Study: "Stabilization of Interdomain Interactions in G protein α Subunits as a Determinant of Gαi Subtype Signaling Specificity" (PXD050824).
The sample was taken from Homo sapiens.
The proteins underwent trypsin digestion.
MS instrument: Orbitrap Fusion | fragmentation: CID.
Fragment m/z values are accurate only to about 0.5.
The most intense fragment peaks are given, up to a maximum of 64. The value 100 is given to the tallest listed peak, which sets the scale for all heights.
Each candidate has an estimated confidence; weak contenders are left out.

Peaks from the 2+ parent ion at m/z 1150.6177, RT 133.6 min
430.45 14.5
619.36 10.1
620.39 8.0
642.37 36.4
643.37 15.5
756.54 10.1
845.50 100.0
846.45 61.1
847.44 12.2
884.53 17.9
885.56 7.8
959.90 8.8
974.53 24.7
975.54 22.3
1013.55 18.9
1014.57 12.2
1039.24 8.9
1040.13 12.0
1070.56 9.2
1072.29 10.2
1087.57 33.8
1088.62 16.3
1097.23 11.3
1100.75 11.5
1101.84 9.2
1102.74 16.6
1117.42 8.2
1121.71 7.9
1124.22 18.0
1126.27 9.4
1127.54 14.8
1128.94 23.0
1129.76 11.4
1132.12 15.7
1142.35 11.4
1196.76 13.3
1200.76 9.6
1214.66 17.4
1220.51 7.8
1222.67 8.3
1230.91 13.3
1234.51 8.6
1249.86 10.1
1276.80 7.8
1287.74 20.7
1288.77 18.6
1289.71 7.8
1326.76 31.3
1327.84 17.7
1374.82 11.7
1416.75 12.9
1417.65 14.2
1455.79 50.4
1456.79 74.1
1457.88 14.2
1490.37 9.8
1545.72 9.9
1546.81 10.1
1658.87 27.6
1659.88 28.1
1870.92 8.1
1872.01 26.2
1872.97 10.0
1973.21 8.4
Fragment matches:
* 619.36 = y3 +NEK(+229.16)
* 845.50 = y5 +PE
* 974.53 = y6 +E
* 1087.57 = y7 +L
* 1200.76 = y8 +L
* 1287.74 = y9 +S
* 1416.75 = y10 +E
* 1545.72 = y11 +E
* 1658.87 = y12 +I
* 1870.92 = y14 +PD
* 430.45 = b2 +(+229.16)-VT
* 642.37 = b4 +PD
* 884.53 = b6 +IE
* 1013.55 = b7 +E
* 1326.76 = b10 +SLL
* 1455.79 = b11 +E
* 1070.56 = y7-NH3
* 643.37 = b4 iso1
* 846.45 = y5 iso1
* 885.56 = b6 iso1
* 1014.57 = b7 iso1
* 1088.62 = y7 iso1
* 1288.77 = y9 iso1
* 1327.84 = b10 iso1
* 1417.65 = y10 iso1
* 1546.81 = y11 iso1
* 1659.88 = y12 iso1
Putative peptide: (+229.16)-VTPDIEESLLEPENEK(+229.16) - 99%
Share of listed intensity explained: 56%
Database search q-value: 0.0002
Source protein: Scaffold attachment factor B2 (SAFB2, Q14151)
Residues whose order the peaks leave open: V1-T2, P3-D4, P12-E13, N14-K16